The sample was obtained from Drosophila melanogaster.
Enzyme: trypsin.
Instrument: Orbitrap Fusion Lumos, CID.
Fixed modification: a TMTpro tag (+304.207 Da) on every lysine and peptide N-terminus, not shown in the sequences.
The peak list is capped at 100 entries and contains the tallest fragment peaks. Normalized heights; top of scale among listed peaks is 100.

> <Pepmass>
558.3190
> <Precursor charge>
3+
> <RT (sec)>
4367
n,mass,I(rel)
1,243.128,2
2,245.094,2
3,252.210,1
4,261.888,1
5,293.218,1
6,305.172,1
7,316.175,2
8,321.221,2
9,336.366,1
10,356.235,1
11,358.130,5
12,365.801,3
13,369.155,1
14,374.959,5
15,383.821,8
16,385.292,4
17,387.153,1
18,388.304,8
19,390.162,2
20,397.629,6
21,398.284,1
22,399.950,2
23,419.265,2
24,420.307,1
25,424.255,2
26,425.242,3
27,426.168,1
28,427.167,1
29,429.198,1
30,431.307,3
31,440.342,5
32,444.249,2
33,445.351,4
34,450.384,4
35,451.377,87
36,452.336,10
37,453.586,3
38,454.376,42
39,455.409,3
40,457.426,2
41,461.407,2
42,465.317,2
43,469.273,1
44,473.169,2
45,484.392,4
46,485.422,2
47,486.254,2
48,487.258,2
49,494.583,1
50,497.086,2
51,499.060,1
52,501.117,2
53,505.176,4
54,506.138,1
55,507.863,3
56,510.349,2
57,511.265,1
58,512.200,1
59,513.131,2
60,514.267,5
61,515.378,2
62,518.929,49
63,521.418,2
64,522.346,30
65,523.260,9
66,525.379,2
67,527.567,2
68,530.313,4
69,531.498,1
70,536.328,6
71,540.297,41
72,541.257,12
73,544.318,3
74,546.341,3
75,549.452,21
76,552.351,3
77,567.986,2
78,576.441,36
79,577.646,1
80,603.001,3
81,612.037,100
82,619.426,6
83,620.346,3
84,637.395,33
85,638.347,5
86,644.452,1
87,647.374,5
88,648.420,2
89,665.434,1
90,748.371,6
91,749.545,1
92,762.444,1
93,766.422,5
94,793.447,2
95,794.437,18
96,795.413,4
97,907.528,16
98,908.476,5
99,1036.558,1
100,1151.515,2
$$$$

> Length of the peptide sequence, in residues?
9 amino acid residues.

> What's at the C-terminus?
That is lysine (K).

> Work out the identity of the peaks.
{"b1": 419.265, "y2": 522.346, "y3-NH3": 620.346, "y3": 637.395, "b3": 647.374, "y4": 766.422, "b4": 794.437, "b5": 907.528, "b6": 1036.558}

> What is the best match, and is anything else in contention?
NLDFLEDAK
Reliability: 0.99
Not ruled out: none found